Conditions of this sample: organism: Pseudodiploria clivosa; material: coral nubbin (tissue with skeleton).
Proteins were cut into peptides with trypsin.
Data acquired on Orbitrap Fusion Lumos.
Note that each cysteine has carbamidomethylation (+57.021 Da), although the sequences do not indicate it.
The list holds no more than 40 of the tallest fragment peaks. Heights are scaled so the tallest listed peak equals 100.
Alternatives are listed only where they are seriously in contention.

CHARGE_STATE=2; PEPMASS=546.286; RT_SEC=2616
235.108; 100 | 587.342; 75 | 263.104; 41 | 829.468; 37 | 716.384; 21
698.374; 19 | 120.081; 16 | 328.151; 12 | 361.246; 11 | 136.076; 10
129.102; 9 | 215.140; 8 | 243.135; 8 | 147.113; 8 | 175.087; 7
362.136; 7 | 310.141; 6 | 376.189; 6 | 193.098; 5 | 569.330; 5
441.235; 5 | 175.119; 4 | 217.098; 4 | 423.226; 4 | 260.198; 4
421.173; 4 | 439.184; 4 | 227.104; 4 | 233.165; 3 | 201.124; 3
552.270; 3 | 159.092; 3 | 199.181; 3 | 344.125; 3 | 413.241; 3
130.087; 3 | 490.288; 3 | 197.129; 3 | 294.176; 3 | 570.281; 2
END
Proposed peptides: unknown
Neutral mass: 1090.557 Da